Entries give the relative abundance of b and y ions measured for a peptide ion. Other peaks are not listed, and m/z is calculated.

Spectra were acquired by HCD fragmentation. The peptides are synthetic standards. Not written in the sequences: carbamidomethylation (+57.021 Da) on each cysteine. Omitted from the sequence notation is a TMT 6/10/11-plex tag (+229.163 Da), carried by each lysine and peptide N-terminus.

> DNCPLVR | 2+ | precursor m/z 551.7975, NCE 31
[175.119]=100.0 "y1",
[345.197]=39.0 "b1",
[459.240]=7.0 "b2",
[484.324]=21.0 "y4",
[619.271]=66.0 "b3",
[644.355]=5.0 "y5",
[716.323]=4.0 "b4",
[758.398]=55.0 "y6",
[829.408]=96.0 "b5",
[928.476]=66.0 "b6"

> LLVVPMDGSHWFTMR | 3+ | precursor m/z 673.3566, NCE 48
[175.119]=17.0 "y1",
[306.159]=9.0 "y2",
[343.254]=68.0 "b1",
[407.207]=5.0 "y3",
[456.338]=100.0 "b2",
[554.276]=12.0 "y4",
[555.407]=65.0 "b3",
[654.475]=19.0 "b4",
[740.355]=12.0 "y5",
[877.414]=2.0 "y6",
[1021.467]=3.0 "y8",
[1136.494]=1.0 "y9"

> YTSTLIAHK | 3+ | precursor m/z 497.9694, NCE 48
[257.171]=33.0 "y2^2",
[292.690]=4.0 "y3^2",
[376.276]=100.0 "y1",
[393.234]=38.0 "b1",
[494.281]=31.0 "b2",
[513.335]=31.0 "y2",
[581.313]=50.0 "b3",
[584.372]=19.0 "y3",
[682.361]=62.0 "b4",
[697.456]=4.0 "y4",
[795.445]=12.0 "b5",
[908.529]=2.0 "b6"

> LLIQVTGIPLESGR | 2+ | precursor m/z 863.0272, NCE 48
[175.119]=22.0 "y1",
[232.140]=6.0 "y2",
[319.172]=28.0 "y3",
[343.254]=100.0 "b1",
[448.215]=4.0 "y4",
[456.338]=56.0 "b2",
[561.299]=1.0 "y5",
[569.422]=20.0 "b3",
[658.352]=11.0 "y6",
[697.481]=16.0 "b4",
[771.436]=1.0 "y7",
[796.549]=3.0 "b5",
[828.457]=3.0 "y8",
[897.597]=2.0 "b6",
[929.505]=3.0 "y9",
[954.619]=3.0 "b7",
[1028.573]=2.0 "y10",
[1156.632]=2.0 "y11",
[1269.716]=1.0 "y12"

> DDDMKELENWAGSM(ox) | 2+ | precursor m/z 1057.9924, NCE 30
[166.053]=8.0 "y1",
[253.085]=8.0 "y2",
[310.107]=6.0 "y3",
[345.197]=15.0 "b1",
[381.144]=10.0 "y4",
[460.224]=21.0 "b2",
[567.223]=5.0 "y5",
[575.251]=41.0 "b3",
[653.342]=12.0 "b7^2",
[681.266]=3.0 "y6",
[706.292]=3.0 "b4",
[717.863]=32.0 "b8^2",
[774.884]=58.0 "b9^2",
[867.924]=66.0 "b10^2",
[903.443]=100.0 "b11^2",
[931.953]=43.0 "b12^2",
[975.469]=45.0 "b13^2",
[1063.549]=3.0 "b5",
[1192.592]=8.0 "b6",
[1305.676]=8.0 "b7",
[1434.719]=10.0 "b8",
[1540.734]=4.0 "y11",
[1548.762]=6.0 "b9"

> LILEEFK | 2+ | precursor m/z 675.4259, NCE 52
[343.254]=100.0 "b1",
[376.276]=15.0 "y1",
[456.338]=31.0 "b2",
[523.344]=7.0 "y2",
[569.422]=9.0 "b3",
[652.387]=3.0 "y3",
[698.465]=6.0 "b4",
[781.429]=2.0 "y4",
[827.508]=1.0 "b5",
[894.513]=1.0 "y5"

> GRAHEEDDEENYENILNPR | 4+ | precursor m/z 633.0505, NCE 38
[175.119]=100.0 "y1",
[272.172]=30.8 "y2",
[386.215]=30.8 "y3",
[428.238]=7.7 "y7^2",
[455.241]=7.7 "b6^2",
[499.299]=61.5 "y4",
[512.754]=30.8 "b7^2",
[570.268]=84.6 "b8^2",
[634.789]=53.9 "b9^2",
[699.310]=61.5 "b10^2",
[726.426]=46.1 "y6",
[756.332]=92.3 "b11^2",
[837.863]=7.7 "b12^2",
[855.468]=61.5 "y7",
[959.406]=7.7 "b14^2"

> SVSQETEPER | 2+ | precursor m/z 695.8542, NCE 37
[175.119]=74.0 "y1",
[317.202]=32.0 "b1",
[401.214]=100.0 "y3",
[416.271]=28.0 "b2",
[503.303]=16.0 "b3",
[530.257]=4.0 "y4",
[631.305]=20.0 "y5",
[760.404]=42.0 "b5",
[861.452]=29.0 "b6",
[888.406]=8.0 "y7",
[975.438]=35.0 "y8",
[990.494]=81.0 "b7",
[1074.506]=22.0 "y9",
[1087.547]=3.0 "b8",
[1216.589]=23.0 "b9"

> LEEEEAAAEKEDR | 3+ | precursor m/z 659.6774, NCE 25
[175.119]=83.0 "y1",
[290.146]=24.0 "y2",
[343.254]=9.0 "b1",
[388.727]=25.0 "y4^2",
[419.188]=2.0 "y3",
[453.248]=3.0 "y5^2",
[472.297]=8.0 "b2",
[488.767]=4.0 "y6^2",
[524.285]=4.0 "y7^2",
[559.804]=39.0 "y8^2",
[601.339]=8.0 "b3",
[624.325]=20.0 "y9^2",
[688.846]=13.0 "y10^2",
[730.382]=11.0 "b4",
[753.368]=10.0 "y11^2",
[776.446]=1.0 "y4",
[779.922]=5.0 "b10^2",
[817.889]=10.0 "y12^2",
[844.443]=26.0 "b11^2",
[859.425]=15.0 "b5",
[901.957]=100.0 "b12^2",
[930.462]=4.0 "b6",
[1001.499]=3.0 "b7",
[1201.579]=4.0 "b9"

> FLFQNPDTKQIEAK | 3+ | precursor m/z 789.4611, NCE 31
[376.276]=10.0 "y1",
[377.239]=20.0 "b1",
[447.313]=17.0 "y2",
[490.323]=18.0 "b2",
[576.355]=17.0 "y3",
[587.882]=6.0 "y6^2",
[637.391]=12.0 "b3",
[638.405]=100.0 "y7^2",
[689.440]=10.0 "y4",
[695.919]=3.0 "y8^2",
[744.445]=38.0 "y9^2",
[765.450]=17.0 "b4",
[775.443]=18.0 "b9^2",
[801.467]=16.0 "y10^2",
[817.498]=9.0 "y5",
[839.472]=16.0 "b10^2",
[865.496]=12.0 "y11^2",
[879.493]=21.0 "b5",
[896.014]=13.0 "b11^2",
[939.030]=29.0 "y12^2",
[960.535]=17.0 "b12^2",
[995.572]=28.0 "y13^2",
[996.054]=28.0 "b13^2",
[1091.572]=39.0 "b7",
[1275.804]=3.0 "y7",
[1487.883]=3.0 "y9"